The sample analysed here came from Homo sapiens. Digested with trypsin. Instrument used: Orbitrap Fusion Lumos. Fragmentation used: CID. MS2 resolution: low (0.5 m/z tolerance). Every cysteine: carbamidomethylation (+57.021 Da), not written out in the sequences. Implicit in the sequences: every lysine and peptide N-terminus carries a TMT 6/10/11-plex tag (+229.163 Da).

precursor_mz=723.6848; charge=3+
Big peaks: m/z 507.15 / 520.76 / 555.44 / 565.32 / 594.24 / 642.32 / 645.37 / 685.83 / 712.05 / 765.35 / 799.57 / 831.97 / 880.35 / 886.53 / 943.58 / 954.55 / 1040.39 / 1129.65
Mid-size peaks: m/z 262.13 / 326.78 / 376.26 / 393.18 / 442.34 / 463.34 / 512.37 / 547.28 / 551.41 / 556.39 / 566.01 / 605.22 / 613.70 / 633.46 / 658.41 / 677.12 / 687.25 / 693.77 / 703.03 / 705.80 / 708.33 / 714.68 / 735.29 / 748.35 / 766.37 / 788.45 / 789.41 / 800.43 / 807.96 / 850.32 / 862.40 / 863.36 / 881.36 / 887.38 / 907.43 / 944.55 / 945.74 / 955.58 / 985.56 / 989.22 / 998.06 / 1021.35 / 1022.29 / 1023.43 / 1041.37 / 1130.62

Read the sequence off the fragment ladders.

With a charge of 3+, the precursor at m/z 723.6848 amounts to 2168.033 Da as a neutral molecule.

Take water plus a proton (19.018) as the start and read the y series from the C-terminus:
y2 262.13: +243.11 = a gap that may be D + Q, or E + N, or G + W, or R + S (this step gives no order)
y3 393.18: +131.05 = M
y4 507.15: +113.97 = N
y5 594.24: +87.09 = S
y6 708.33: +114.09 = N
y7 765.35: +57.02 = G
y8 880.35: +115.00 = D
y9 1040.39: +160.04 = C(+57.02)
MH+ minus the last y ion: 1128.65 = a gap that this step does not resolve

b ions in order from the N-terminus, measured from a proton (1.007):
b2 442.34: +441.33 = a gap that may be D + P, or L/I + V, after taking off the terminal +229.16 (this step gives no order)
b3 555.44: +113.10 = L/I
b5 799.57: +244.13 = a gap that may be D + E, or F + P, or L/I + M, or M(+15.99) + P (this step gives no order)
b6 886.53: +86.96 = S
b7 943.58: +57.05 = G
b8 1129.65: +186.07 = W

Sequence with mass gaps: <441.33>L<244.13>SGWCDGNSNM<243.11>. Any L could be I.

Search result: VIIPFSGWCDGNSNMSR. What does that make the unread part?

441.33 = [TMT6plex]-VI (calculated 441.315)
244.13 = PF (calculated 244.121)
243.11 = SR (calculated 243.133)
Whole peptide: calculated 2168.035 Da, measured 2168.033.

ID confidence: near certain
Peak identities:
- 262.13: y2
- 393.18: y3
- 442.34: b2
- 507.15: y4
- 520.76: y9²⁺
- 555.44: b3
- 556.39: b3 13C
- 565.32: b8²⁺
- 594.24: y5
- 613.70: y10²⁺
- 642.32: y11²⁺
- 645.37: b9²⁺
- 685.83: y12²⁺
- 693.77: b10-H2O²⁺
- 703.03: b10²⁺
- 708.33: y6
- 748.35: y7-NH3
- 765.35: y7
- 766.37: y7 13C
- 788.45: b12²⁺
- 799.57: b5
- 800.43: b5 13C
- 807.96: y14²⁺
- 831.97: b13²⁺
- 863.36: y8-NH3
- 880.35: y8
- 881.36: y8 13C
- 886.53: b6
- 887.38: b6 13C
- 943.58: b7
- 944.55: b7 13C
- 954.55: b15²⁺
- 998.06: b16²⁺
- 1040.39: y9
- 1041.37: y9 13C
- 1129.65: b8
- 1130.62: b8 13C